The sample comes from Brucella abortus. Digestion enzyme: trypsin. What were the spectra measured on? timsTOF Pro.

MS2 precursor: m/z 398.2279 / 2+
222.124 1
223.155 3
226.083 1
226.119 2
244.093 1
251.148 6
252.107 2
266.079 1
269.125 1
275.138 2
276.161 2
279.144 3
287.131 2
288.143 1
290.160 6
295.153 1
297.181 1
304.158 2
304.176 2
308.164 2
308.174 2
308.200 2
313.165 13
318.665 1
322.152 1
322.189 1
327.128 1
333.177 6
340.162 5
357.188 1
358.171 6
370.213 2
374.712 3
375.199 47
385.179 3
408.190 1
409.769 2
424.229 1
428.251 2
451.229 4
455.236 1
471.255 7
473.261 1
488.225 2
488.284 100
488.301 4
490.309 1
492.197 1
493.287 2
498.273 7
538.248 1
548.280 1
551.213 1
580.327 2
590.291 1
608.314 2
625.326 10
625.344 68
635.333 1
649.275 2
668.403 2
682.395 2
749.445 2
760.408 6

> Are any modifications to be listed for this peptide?
None.

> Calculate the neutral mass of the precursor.
From (m/z − 1.00728) × 2 we get 794.441 Da.

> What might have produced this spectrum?
GIHIAER
How sure: 98%

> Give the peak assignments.
304.158 (y2); 375.199 (y3); 488.284 (y4); 625.344 (y5); 308.174 (b3); 287.131 (y2-17); 357.188 (y3-18); 358.171 (y3-17); 471.255 (y4-17); 608.314 (y5-17); 290.160 (b3-18); 322.189 (internal HIA); 451.229 (internal HIAE)